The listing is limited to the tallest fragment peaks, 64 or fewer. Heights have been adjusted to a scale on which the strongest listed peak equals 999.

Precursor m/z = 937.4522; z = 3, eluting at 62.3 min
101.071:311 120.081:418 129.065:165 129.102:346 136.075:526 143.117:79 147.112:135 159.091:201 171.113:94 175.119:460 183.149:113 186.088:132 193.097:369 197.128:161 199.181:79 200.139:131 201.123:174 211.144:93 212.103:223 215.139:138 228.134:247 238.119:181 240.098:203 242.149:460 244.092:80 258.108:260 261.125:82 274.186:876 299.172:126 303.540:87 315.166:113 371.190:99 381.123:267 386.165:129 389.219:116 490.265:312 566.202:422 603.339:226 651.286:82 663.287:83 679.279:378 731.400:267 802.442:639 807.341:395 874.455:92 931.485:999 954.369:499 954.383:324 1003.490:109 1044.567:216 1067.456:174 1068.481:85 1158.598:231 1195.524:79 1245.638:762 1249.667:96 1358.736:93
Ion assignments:
175.119 y1 +R
274.186 y2 +V
389.219 y3 +D
490.265 y4 +T
603.339 y5 +I
731.400 y6 +Q
802.442 y7 +A
931.485 y8 +E
1044.567 y9 +L
1158.598 y10 +N
1245.638 y11 +S
1358.736 y12 +I
381.123 b2 +[Carbamidomethyl]-YC[Carbamidomethyl]
566.202 b4 +GQ
679.279 b5 +L
807.341 b6 +Q
954.383 b7 +M[Oxidation]
1067.456 b8 +I
1195.524 b9 +Q
193.097 a1
186.088 internal GQ
197.128 internal IT-H2O
200.139 internal NL-CO
201.123 internal IS
215.139 internal IT
228.134 internal NL
240.098 internal QE-H2O
242.149 internal QL
258.108 internal QE
261.125 internal M[Oxidation]I
299.172 internal GQL
315.166 internal ISN
371.190 internal IQE
386.165 internal QEQ
101.071 imm(Q)
136.075 imm(Y)
First choice: [Carbamidomethyl]-YC[Carbamidomethyl]GQLQM[Oxidation]IQEQISNLEAQITDVR, 0.75
Observed mass: 2809.335 Da

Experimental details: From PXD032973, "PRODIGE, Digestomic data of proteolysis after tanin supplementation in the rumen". Sample: Medicago x varia. The protease here was trypsin.